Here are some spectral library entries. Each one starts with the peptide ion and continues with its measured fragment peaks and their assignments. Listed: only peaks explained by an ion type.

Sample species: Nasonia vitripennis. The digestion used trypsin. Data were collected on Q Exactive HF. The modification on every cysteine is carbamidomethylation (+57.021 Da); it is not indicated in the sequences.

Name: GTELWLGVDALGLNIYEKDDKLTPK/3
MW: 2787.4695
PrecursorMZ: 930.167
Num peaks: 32
226.154 9 y2-H2O
228.134 7 internal-LN
244.165 36 y2
270.108 40 b3-H2O
272.175 11 internal-LW-CO
288.118 37 b3
300.171 15 internal-LW
343.161 8 internal-GVDA
345.213 14 y3
357.176 9 internal-DALG
373.207 9 a4
383.192 8 b4-H2O
401.202 26 b4
559.286 15 a5
586.392 12 y5
587.284 20 b5
672.373 8 a6
682.355 13 b6-H2O
700.367 15 b6
817.442 16 y14^2
909.502 17 y16^2
944.547 9 y8
967.015 23 y17^2
1016.551 16 y18^2
1036.056 9 y19-H2O^2
1045.060 100 y19^2
1092.596 7 y20-H2O^2
1101.604 64 y20^2
1194.649 32 y21^2
1236.645 25 y10
1463.774 19 y12
1633.879 20 y14
Certainty: 99%

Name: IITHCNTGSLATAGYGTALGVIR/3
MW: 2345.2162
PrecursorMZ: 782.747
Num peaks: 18
175.120 22 y1
199.180 37 a2
227.175 23 b2
444.292 24 y4
557.378 22 y5
626.314 22 b12-H2O^2
628.416 23 y6
661.826 32 b13-H2O^2
786.485 90 y8
966.443 34 b9-H2O
984.460 41 b9
1006.567 100 y10
1077.611 25 y11
1079.520 17 b10-H2O
1097.546 19 b10
1168.591 20 b11
1178.656 25 y12
1322.640 14 b13-H2O
Certainty: 99%

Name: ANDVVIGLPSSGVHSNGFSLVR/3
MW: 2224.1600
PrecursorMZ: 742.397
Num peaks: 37
169.061 5 b2-NH3
175.119 8 y1
185.164 5 internal-VI-CO
186.087 14 b2
187.108 4 internal-DV-CO
213.160 5 internal-VI
215.103 5 internal-DV
230.076 6 internal-ND
270.181 15 internal-VIG
284.087 6 b3-NH3
301.114 57 b3
314.172 4 internal-DVV
329.144 9 internal-NDV
372.187 17 a4
383.152 9 b4-NH3
400.179 25 b4
428.212 7 internal-NDVV
471.258 6 a5
482.226 6 b5-NH3
499.249 12 b5
508.765 5 y9^2
630.326 4 y12^2
630.827 5 y12^2+i
673.843 4 y13^2
713.363 11 y14-H2O^2
722.370 100 y14^2
778.912 9 y15^2
792.439 6 y7
807.424 32 y16^2
863.964 32 y17^2
879.467 19 y8
913.497 15 y18^2
1016.527 25 y9
1172.606 8 y11
1259.646 5 y12
1346.678 7 y13
1443.732 30 y14
Certainty: 99%